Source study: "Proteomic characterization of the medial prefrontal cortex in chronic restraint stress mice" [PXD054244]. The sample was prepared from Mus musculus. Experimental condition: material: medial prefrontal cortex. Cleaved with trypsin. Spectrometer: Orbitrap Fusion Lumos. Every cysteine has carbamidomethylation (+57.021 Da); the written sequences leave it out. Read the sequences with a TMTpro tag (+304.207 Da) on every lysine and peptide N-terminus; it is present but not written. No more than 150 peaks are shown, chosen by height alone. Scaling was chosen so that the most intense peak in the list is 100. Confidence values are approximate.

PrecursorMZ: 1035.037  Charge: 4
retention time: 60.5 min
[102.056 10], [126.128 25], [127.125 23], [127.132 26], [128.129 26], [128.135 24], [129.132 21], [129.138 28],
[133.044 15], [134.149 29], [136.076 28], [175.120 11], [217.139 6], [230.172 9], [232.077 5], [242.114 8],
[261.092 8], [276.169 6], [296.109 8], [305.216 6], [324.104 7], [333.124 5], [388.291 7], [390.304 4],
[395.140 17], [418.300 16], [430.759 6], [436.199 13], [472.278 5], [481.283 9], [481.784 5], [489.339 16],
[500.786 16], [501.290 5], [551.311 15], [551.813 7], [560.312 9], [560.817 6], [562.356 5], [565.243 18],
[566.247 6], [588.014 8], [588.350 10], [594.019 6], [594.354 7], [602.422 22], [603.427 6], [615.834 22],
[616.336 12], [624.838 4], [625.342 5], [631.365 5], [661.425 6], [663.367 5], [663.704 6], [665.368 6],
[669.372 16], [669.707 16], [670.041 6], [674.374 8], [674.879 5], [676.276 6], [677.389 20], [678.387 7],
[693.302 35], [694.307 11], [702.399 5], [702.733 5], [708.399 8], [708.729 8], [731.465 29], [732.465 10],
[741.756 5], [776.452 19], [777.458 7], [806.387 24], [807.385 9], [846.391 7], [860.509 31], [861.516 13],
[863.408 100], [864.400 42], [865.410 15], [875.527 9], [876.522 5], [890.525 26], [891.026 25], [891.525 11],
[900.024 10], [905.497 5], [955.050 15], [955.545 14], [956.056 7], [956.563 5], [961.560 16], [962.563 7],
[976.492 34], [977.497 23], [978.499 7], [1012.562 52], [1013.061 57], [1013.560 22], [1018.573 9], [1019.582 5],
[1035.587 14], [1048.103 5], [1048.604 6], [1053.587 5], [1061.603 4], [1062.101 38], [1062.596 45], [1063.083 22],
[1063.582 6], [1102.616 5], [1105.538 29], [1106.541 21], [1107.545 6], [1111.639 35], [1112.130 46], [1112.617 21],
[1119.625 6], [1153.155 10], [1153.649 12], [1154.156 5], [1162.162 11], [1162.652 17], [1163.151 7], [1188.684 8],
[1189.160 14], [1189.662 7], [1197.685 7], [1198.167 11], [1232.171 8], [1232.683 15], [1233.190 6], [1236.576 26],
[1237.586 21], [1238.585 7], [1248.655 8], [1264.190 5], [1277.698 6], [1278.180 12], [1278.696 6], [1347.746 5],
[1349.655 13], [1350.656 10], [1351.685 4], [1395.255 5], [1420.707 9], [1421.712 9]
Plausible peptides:
1. LALEETGTEVKEDVVTACYALMELGIQECTR (confidence 99%)
Theoretical neutral mass: 4136.0977 Da
Intensity explained: 69%
Backbone bonds with an ion: 30 of 30
Organism: Mus musculus
Order taken from the database: none
Peaks accounted for: 175.12 [y1 +R], 276.17 [y2 +T], 436.20 [y3 +C], 565.24 [y4 +E], 693.30 [y5 +Q], 806.39 [y6 +I], 863.41 [y7 +G], 976.49 [y8 +L], 1105.54 [y9 +E], 1236.58 [y10 +M], 1349.66 [y11 +L], 1420.71 [y12 +A], 418.30 [b1 +L], 489.34 [b2 +A], 602.42 [b3 +L], 731.47 [b4 +E], 860.51 [b5 +E], 961.56 [b6 +T], 1018.57 [b7 +G], 1119.63 [b8 +T], 1248.66 [b9 +E], 1347.75 [b10 +V], 890.53 [b11^2+ +K], 955.05 [b12^2+ +E], 1012.56 [b13^2+ +D], 1062.10 [b14^2+ +V], 1111.64 [b15^2+ +V], 1162.16 [b16^2+ +T], 1197.69 [b17^2+ +A], 1277.70 [b18^2+ +C], 676.28 [y5-NH3], 846.39 [y7-NH3], 1053.59 [b14-NH3^2+], 1102.62 [b15-H2O^2+], 1153.16 [b16-H2O^2+], 1188.68 [b17-H2O^2+], 1189.16 [b17-NH3^2+], 390.30 [a1], 232.08 [internal-AC], 261.09 [internal-ME], 296.11 [internal-CY-CO], 324.10 [internal-CY], 333.12 [internal-TAC], 395.14 [internal-ACY], 562.36 [internal-KE], 661.43 [internal-EVK], 776.45 [internal-VKED], 102.06 [E immonium], 133.04 [C(cam) immonium], 136.08 [Y immonium], 305.22 [cleaved tag], 126.13 [tag reporter], 127.13 [tag reporter], 127.13 [tag reporter], 128.13 [tag reporter], 128.14 [tag reporter], 129.13 [tag reporter], 129.14 [tag reporter], 134.15 [tag reporter], 566.25 [y4 isotope], 603.43 [b3 isotope], 694.31 [y5 isotope], 732.47 [b4 isotope], 777.46 [internal-VKED isotope], 807.39 [y6 isotope], 861.52 [b5 isotope], 891.03 [b11^2+ isotope], 891.53 [b11^2+ 2nd isotope], 955.55 [b12^2+ isotope], 962.56 [b6 isotope], 977.50 [y8 isotope], 978.50 [y8 2nd isotope], 1013.06 [b13^2+ isotope], 1013.56 [b13^2+ 2nd isotope], 1019.58 [b7 isotope], 1062.60 [b14^2+ isotope], 1106.54 [y9 isotope], 1107.55 [y9 2nd isotope], 1153.65 [b16-H2O^2+ isotope], 1154.16 [b16-H2O^2+ 2nd isotope], 1189.66 [b17-NH3^2+ isotope], 1237.59 [y10 isotope], 1238.59 [y10 2nd isotope], 1350.66 [y11 isotope], 1421.71 [y12 isotope]